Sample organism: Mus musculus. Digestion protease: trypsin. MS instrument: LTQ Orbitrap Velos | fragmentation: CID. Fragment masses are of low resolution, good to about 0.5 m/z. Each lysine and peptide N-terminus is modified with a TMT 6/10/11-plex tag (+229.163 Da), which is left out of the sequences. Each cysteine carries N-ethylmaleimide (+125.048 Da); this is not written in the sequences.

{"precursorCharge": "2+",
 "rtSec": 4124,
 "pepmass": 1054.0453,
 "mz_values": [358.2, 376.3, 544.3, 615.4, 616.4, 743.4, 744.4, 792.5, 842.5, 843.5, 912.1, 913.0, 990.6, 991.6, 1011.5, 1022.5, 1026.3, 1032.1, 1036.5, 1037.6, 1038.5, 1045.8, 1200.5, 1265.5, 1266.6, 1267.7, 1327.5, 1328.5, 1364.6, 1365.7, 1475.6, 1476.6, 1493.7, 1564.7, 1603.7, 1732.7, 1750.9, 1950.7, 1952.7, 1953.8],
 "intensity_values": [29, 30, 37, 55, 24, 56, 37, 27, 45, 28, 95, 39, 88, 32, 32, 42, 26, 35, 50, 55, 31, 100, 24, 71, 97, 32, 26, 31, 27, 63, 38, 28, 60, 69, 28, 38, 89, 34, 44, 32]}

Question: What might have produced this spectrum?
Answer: {"QWAQVCEQFQEK": "high, 99%"}

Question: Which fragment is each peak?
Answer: b1 at 358.2, y1 at 376.3, b2 at 544.3, b3 at 615.4, b4 at 743.4, b5 at 842.5, b5 iso1 at 843.5, y6 at 1037.6, y6 iso1 at 1038.5, y7 at 1265.5, b8 at 1327.5, y8 at 1364.6

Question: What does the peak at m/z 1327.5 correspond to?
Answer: The peak at m/z 1327.5 belongs to b8, i.e. the first 8 residues (QWAQVCEQ), charge 1+.

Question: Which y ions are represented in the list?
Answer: y1, y6, y7 and y8.

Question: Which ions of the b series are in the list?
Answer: b1, b2, b3, b4, b5 and b8.